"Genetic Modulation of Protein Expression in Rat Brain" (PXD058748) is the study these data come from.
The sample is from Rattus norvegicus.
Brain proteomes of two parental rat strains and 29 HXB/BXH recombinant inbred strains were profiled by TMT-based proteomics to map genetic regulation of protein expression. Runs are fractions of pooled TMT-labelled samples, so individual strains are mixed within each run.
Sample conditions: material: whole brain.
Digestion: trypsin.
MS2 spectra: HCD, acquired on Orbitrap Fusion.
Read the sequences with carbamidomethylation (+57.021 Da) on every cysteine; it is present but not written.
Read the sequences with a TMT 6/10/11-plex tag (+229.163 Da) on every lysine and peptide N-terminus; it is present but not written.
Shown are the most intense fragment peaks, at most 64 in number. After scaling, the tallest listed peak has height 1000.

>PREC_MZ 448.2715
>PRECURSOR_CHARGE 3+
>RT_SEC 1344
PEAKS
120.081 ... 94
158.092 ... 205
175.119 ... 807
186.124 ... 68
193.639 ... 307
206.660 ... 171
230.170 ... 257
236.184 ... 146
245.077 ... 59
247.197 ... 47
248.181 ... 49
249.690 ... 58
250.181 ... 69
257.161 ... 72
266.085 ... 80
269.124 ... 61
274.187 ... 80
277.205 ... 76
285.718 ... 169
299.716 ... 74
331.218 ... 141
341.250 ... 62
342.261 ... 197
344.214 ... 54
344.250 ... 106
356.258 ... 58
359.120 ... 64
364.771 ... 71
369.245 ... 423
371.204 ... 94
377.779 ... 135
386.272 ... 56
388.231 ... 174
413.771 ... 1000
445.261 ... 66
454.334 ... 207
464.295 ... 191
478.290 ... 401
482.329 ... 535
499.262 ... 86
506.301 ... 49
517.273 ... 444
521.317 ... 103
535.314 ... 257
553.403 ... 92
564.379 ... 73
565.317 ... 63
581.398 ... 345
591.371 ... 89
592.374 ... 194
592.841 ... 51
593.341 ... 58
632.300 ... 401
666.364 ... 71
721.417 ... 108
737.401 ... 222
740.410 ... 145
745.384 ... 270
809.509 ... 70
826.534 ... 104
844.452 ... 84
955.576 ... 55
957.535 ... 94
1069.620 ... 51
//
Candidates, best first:
1. RLVLDENVR (very high)
Mods: only the fixed ones; Theoretical neutral mass: 1341.7931 Da; Error: -0.3 ppm; Bonds covered: 8 of 8; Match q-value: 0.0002; Taxon: Rattus norvegicus; Observed mass: 1341.793 Da; Residues whose order the peaks leave open: none
What each peak is:
158.092 → y1-NH3
175.119 → y1
193.639 → b1 2+
230.170 → intact tag
245.077 → int(DE)
250.181 → b2 2+
257.161 → y2-NH3
274.187 → y2
299.716 → b3 2+
356.258 → b4 2+
359.120 → int(DEN)
371.204 → y3-NH3
386.272 → b1
388.231 → y3
413.771 → b5 2+
478.290 → b6 2+
482.329 → b2-NH3
499.262 → y4-H2O
517.273 → y4
535.314 → b7 2+
581.398 → b3-NH3
632.300 → y5
745.384 → y6
809.509 → b5-NH3
826.534 → b5
844.452 → y7
955.576 → b6
957.535 → y8
1069.620 → b7